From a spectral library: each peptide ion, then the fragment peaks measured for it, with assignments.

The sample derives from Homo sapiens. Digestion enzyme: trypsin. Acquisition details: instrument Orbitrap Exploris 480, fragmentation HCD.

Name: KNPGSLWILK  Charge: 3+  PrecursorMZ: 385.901
120.08  44; 129.10  79 <y1-18>; 130.07  15; 130.09  42 <y1-17>; 132.08  14; 136.08  11
147.11  96 <y1>; 159.09  100 <imm W>; 167.06  12; 170.06  26; 175.12  20; 187.09  18
199.18  19; 221.08  12; 225.04  34; 226.12  18 <b2-17>; 228.48  54; 239.09  20
242.11  14 <int(PGS)>; 242.18  10 <y2-18>; 243.15  21 <b2>; 255.15  11; 260.20  100 <y2>; 271.67  20 <y4-17^2+>
272.17  74 <int(LW-28)>; 276.17  10; 300.17  51 <int(LW)>; 325.19  11; 341.66  20; 355.20  13 <int(PGSL)>
373.28  38 <y3>; 380.19  11 <b4-17>; 397.22  11 <b4>; 466.24  27 <b5-18>; 467.23  28 <b5-17>; 484.25  31 <b5>
559.36  54 <y4>; 580.31  15 <b6-17>; 597.34  19 <b6>; 1172.07  12
How sure: confident, 99%

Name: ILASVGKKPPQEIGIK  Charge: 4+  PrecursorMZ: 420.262
120.08  25; 129.10  100 <y1-18>; 130.09  27 <y1-17>; 136.07  14; 147.11  26 <y1>; 149.02  16
156.08  10; 157.13  28; 159.11  28 <y3^2+>; 175.12  29; 185.13  31; 186.12  30
199.18  42 <a2>; 211.14  8; 227.18  9 <b2>; 228.48  46; 240.13  8; 254.15  12
312.18  9; 359.24  9; 364.73  10; 401.97  9; 409.22  9; 430.30  10 <y4>
460.94  19 <y13^3+>; 484.96  14; 499.76  10; 522.32  8 <y15^3+>; 597.87  39 <y11^2+>; 598.36  22
613.29  29; 648.28  9; 690.92  24 <y13^2+>; 711.43  16; 726.41  15; 726.93  13
784.46  12 <y7>; 881.51  79 <y8>; 882.50  39; 1009.62  10 <y9>
How sure: confident, 99%

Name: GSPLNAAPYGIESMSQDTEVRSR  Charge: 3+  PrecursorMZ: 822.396
120.08  5; 129.10  11; 136.08  9 <imm Y>; 175.12  7 <y1>; 183.15  19 <int(PL-28)>; 186.09  4 <int(NA)>
211.14  9 <int(PL)>; 224.10  11 <b3-18>; 228.48  5; 242.11  5 <b3>; 325.19  14 <int(PLN)>; 396.22  8 <int(PLNA)>
452.21  5 <b5-17>; 467.26  4 <int(PLNAA)>; 517.32  3 <y4>; 523.25  4 <b6-17>; 560.28  3; 648.30  5 <y11^2+>
747.41  11 <y6>; 751.38  4; 786.89  4; 797.87  6 <y14^2+>; 879.42  5; 879.91  3
918.93  4 <y16-18^2+>; 919.43  9 <y16-17^2+>; 927.93  100 <y16^2+>; 954.95  4 <y17-17^2+>; 963.45  41 <y17^2+>; 990.46  4 <y18-17^2+>
998.97  24 <y18^2+>; 1047.49  7; 1056.00  40 <y19^2+>; 1057.47  6; 1061.49  4; 1104.52  3
1108.47  4; 1112.54  12 <y20^2+>; 1118.53  5; 1228.47  4
How sure: confident, 99%